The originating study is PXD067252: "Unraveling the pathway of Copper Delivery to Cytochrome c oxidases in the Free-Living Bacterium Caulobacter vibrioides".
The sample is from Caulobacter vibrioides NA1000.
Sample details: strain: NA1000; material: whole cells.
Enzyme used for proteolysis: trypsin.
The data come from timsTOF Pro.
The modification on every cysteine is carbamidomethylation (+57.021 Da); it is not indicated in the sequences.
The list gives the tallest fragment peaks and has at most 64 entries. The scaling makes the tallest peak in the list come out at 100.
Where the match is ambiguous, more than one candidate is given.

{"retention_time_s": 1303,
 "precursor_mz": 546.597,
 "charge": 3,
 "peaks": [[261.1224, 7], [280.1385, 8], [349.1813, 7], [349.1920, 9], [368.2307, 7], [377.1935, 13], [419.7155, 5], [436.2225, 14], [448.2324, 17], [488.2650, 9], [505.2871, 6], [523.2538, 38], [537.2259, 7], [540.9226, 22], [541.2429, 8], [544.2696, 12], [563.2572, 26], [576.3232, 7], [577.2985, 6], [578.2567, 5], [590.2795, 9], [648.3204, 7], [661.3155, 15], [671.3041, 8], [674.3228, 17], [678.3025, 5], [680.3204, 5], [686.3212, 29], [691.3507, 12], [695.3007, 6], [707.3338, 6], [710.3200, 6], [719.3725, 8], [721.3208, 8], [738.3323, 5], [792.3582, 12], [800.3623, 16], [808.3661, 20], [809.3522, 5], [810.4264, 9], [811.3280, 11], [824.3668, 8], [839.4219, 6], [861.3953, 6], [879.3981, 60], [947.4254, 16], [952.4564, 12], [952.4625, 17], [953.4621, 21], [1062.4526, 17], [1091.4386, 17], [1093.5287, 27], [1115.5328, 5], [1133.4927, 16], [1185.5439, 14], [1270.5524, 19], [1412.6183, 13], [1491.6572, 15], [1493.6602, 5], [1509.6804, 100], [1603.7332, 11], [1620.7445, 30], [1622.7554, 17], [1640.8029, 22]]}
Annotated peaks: 1509.6804 is y14; 523.2538 is y5; 686.3212 is y6; 563.2572 is PAAHAD internal; 540.9226 is precursor-NH3+++; 953.4621 is b9 isotope; 1270.5524 is y11; 952.4625 is b9; 448.2324 is PAAHA internal; 1062.4526 is y9; 674.3228 is b7-NH3; 1133.4927 is y10; 800.3623 is y7; 947.4254 is y8; 1491.6572 is b14; 436.2225 is y4; 1185.5439 is b11-NH3; 1412.6183 is y13; 377.1935 is PAAH internal; 691.3507 is b7; 488.2650 is b5-NH3; 280.1385 is AAH internal; 671.3041 is y12++; 261.1224 is y2-NH3; 368.2307 is b4; 576.3232 is b6; 505.2871 is b5; 1115.5328 is b10; 419.7155 is b8++
Sequence: KPAAHADFNYSTGMK (confident)
Theoretical neutral mass: 1636.7668 Da
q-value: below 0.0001
Protein: Cytochrome c2 (CCNA_03030, A0A0H3CC26)
Residues: 106-120
Measured neutral mass: 1636.769 Da
Order not shown by the fragments: T12-M14
Likely interfering peptide: KSTPYAAQMAAEDAGK/3 at m/z 546.93, with 577.2985 is b5; 590.2795 is y6; 661.3155 is y7; 719.3725 is b7; 792.3582 is y8